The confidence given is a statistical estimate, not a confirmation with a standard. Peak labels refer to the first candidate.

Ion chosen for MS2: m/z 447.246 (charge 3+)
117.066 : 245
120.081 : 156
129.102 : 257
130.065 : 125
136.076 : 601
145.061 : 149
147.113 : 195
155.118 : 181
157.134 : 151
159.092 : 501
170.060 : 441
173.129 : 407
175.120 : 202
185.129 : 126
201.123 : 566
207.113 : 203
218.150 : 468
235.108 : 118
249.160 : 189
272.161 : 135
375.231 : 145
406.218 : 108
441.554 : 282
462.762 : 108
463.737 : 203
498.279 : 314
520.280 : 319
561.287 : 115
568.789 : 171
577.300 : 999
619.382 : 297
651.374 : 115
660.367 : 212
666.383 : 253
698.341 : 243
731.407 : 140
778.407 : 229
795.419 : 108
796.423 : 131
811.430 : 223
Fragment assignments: 147.113 y1, 218.150 y2, 561.287 y5, 698.341 y6, 811.430 y7, 406.218 y7^2, 462.762 y8^2, 498.279 y9^2, 145.061 b2, 129.102 y1-18, 201.123 y2-17, 117.066 a2, 272.161 int SIA
First choice: GSSIAILHDIDAK (prob. 0.99)
PTMs: none; Molecular formula: C58H98N16O20; Observed mass: 1338.716 Da

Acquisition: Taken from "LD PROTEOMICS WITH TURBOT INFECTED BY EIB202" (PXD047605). The biological source of the sample is Scophthalmus maximus. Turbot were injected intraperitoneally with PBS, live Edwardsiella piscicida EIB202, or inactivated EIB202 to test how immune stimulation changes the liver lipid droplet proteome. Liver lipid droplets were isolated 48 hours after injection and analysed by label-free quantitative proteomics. The sample: material: liver lipid droplets; time: 48 hours post-injection; treatment: PBS injection (control). Digestion: trypsin. MS2 spectra: HCD, acquired on Q Exactive HF.